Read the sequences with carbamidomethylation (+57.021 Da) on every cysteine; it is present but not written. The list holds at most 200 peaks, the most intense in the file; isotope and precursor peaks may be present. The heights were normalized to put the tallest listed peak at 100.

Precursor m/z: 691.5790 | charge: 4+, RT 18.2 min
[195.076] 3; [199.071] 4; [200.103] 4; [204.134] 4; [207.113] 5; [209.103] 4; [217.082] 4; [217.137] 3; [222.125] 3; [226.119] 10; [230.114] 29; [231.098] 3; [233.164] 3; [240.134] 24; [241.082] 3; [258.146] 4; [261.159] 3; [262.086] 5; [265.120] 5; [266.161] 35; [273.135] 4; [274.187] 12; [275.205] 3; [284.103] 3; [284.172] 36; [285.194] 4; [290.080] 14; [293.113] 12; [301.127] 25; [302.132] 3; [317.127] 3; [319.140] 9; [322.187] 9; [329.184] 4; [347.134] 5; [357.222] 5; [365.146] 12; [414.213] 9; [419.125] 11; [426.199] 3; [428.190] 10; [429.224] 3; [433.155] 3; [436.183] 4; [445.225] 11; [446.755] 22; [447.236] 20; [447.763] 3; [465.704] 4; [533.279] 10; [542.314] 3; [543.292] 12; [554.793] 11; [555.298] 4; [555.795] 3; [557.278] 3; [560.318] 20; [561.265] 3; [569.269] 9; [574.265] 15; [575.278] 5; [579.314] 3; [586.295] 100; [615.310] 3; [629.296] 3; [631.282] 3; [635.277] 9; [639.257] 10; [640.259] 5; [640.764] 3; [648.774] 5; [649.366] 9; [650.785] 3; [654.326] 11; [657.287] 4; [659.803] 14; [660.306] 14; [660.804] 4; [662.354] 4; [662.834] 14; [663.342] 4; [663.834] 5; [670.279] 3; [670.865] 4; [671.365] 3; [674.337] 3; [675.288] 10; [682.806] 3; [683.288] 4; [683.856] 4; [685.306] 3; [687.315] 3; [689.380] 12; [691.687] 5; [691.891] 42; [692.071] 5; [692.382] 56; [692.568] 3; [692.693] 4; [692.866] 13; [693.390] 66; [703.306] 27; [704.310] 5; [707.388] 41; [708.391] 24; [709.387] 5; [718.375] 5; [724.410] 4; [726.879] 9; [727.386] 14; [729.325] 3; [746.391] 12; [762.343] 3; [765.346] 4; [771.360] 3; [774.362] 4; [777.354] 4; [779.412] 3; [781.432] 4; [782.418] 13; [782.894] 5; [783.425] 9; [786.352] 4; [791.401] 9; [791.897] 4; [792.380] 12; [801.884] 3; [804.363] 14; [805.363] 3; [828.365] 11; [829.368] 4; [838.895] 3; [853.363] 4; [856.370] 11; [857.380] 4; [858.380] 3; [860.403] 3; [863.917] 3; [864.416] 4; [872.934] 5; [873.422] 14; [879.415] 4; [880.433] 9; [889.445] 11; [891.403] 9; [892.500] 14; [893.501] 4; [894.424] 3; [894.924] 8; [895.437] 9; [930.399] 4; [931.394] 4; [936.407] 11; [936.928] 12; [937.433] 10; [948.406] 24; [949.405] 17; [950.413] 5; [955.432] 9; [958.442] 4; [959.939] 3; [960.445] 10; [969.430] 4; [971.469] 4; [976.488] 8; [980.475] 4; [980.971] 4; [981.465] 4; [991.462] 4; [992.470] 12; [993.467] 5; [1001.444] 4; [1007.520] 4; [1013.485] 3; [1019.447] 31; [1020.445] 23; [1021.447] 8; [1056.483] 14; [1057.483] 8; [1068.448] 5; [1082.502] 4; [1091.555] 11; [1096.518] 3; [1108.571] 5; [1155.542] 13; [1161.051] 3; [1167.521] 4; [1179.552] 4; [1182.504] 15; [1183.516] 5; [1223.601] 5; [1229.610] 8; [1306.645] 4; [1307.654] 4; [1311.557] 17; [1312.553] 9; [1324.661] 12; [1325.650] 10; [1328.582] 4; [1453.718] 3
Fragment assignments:
- y2-H2O+, 266.161
- y2+, 284.172
- b3+, 285.194
- int GVC, 317.127
- int LYH, 414.213
- int CEE, 419.125
- b4-NH3+, 428.190
- y3-H2O+, 429.224
- int TDTD, 433.155
- b4+, 445.225
- y7++, 446.755
- y3+, 447.236
- b9-H2O++, 465.704
- y4-NH3+, 543.292
- y9++, 554.793
- y9++ isotope, 555.298
- y9++ 2nd isotope, 555.795
- y4+, 560.318
- b5+, 574.265
- y11-NH3++, 654.326
- y11++, 662.834
- y11++ isotope, 663.342
- b6-H2O+, 685.306
- precursor-NH3++++, 687.315
- b6+, 703.306
- b6+ isotope, 704.310
- y5+, 707.388
- y5+ isotope, 708.391
- y12-NH3++, 718.375
- y12++, 726.879
- y12++ isotope, 727.386
- b14-NH3++, 762.343
- y13-NH3++, 782.894
- b7-H2O+, 786.352
- y13++, 791.401
- y13++ isotope, 791.897
- b7+, 804.363
- b7+ isotope, 805.363
- b15++, 828.365
- y14-H2O++, 863.917
- y14-NH3++, 864.416
- y14++, 872.934
- b8+, 891.403
- y7+, 892.500
- y7+ isotope, 893.501
- b9-H2O+, 930.399
- b9-H2O+ isotope, 931.394
- b17++, 936.407
- b9+, 948.406
- b9+ isotope, 949.405
- b9+ 2nd isotope, 950.413
- y17-H2O++, 971.469
- y17++, 980.475
- y17++ isotope, 980.971
- y17++ 2nd isotope, 981.465
- b10-H2O+, 1001.444
- y8+, 1007.520
- b10+, 1019.447
- b10+ isotope, 1020.445
- b10+ 2nd isotope, 1021.447
- y9-NH3+, 1091.555
- y9+, 1108.571
- b11+, 1182.504
- b11+ isotope, 1183.516
- y10+, 1223.601
- y11-H2O+, 1306.645
- y11-H2O+ isotope, 1307.654
- b12+, 1311.557
- b12+ isotope, 1312.553
- y11+, 1324.661
Hits:
1. KGVCEETSGAYEKTDTDGKFLYHK	99%
Modified residues: only the fixed ones; Calculated mass: 2762.2858 Da; Matched intensity: 41%; Backbone bonds with an ion: 19 of 23; Protein: Protein AMBP (AMBP, P02760); Species: Homo sapiens; Residues whose order the peaks leave open: K1-V3, G18-K19, H23-K24

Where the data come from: Sample origin: Homo sapiens. Protein digestion was performed with trypsin. Fragmentation: HCD.